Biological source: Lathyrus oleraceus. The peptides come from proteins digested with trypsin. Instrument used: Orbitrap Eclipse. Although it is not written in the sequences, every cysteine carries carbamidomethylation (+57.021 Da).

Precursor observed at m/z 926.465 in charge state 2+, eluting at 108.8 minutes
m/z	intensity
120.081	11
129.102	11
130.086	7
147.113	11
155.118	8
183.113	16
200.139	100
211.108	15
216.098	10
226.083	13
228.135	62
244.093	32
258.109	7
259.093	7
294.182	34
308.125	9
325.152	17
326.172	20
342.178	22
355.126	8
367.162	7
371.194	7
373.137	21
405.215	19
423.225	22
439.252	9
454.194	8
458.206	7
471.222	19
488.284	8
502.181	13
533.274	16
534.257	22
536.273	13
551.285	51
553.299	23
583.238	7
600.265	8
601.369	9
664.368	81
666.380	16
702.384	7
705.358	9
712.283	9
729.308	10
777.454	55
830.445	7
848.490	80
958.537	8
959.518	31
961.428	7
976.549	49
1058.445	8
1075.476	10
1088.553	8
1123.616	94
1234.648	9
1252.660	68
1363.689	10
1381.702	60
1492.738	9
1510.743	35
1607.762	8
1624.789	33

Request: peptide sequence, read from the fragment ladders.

Precursor: m/z 926.465; charge: 2+; neutral mass: 1850.915 Da.

Start at 19.018 (water plus a proton) and follow the y series from the C-terminus:
y1 147.113: +128.095 = K
y2 294.182: +147.069 = F
y3 423.225: +129.043 = E
y4 551.285: +128.060 = Q
y5 664.368: +113.083 = L/I
y6 777.454: +113.086 = L/I
y7 848.490: +71.036 = A
y8 976.549: +128.059 = Q
y9 1123.616: +147.067 = F
y10 1252.660: +129.044 = E
y11 1381.702: +129.042 = E
y12 1510.743: +129.041 = E
y13 1624.789: +114.046 = N
From the final y ion to the full peptide (MH+): 227.13 = a gap consistent with A + R, or L/I + N, or Q + V

b ions read from the N-terminal end; the starting point is a proton (1.007):
b2 228.135: +227.128 = a gap consistent with A + R, or L/I + N, or Q + V
b3 342.178: +114.043 = N
b4 471.222: +129.044 = E
b5 600.265: +129.043 = E
b6 729.308: +129.043 = E
b ion 1075.476: +346.168 = an open gap

That gives [227.128 Da]NEEEFQALLQEFK; these steps do not settle the rest. Mass does not tell L from I, so L stands for either.

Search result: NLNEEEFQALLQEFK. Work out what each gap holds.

NL accounts for the 227.128 gap (calc. 227.127).
Its calculated mass is 1850.905 Da, and the precursor gives 1850.915.

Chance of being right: 0.99
Marked peaks: 147.113: y1, 294.182: y2, 423.225: y3, 551.285: y4, 664.368: y5, 777.454: y6, 848.490: y7, 976.549: y8, 1123.616: y9, 1252.660: y10, 1381.702: y11, 1510.743: y12, 1624.789: y13, 228.135: b2, 342.178: b3, 471.222: b4, 600.265: b5, 729.308: b6, 1075.476: b9, 129.102: y1-H2O, 130.086: y1-NH3, 405.215: y3-H2O, 533.274: y4-H2O, 534.257: y4-NH3, 958.537: y8-H2O, 959.518: y8-NH3, 1234.648: y10-H2O, 1363.689: y11-H2O, 1492.738: y12-H2O, 1607.762: y13-NH3, 211.108: b2-NH3, 325.152: b3-NH3, 454.194: b4-NH3, 583.238: b5-NH3, 712.283: b6-NH3, 1058.445: b9-NH3, 200.139: a2, 216.098: internal NE-CO, 226.083: internal NE-H2O, 244.093: internal NE, 258.109: internal QE, 259.093: internal EE, 355.126: internal NEE-H2O, 371.194: internal LQE, 373.137: internal NEE, 502.181: internal NEEE, 120.081: Imm-F